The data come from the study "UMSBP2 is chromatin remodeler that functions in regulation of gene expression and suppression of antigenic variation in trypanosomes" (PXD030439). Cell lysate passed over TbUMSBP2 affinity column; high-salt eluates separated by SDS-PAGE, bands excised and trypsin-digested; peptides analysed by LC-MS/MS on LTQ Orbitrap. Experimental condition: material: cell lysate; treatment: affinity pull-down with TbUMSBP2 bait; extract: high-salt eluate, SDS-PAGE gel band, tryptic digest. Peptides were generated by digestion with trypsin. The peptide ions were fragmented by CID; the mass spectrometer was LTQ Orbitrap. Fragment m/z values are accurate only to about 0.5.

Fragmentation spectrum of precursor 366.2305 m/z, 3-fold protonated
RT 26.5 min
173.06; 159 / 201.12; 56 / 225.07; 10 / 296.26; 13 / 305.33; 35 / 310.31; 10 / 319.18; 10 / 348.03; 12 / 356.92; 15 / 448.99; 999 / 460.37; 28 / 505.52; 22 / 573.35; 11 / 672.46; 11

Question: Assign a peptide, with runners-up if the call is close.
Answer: SISHVIVTLK
Confidence in the match: 0.99

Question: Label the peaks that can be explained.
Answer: [(173.06, "a2"), (201.12, "b2"), (448.99, "y8(2+)"), (460.37, "y4"), (505.52, "y9(2+)"), (573.35, "y5"), (672.46, "y6")]

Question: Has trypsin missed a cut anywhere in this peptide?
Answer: No missed cleavages.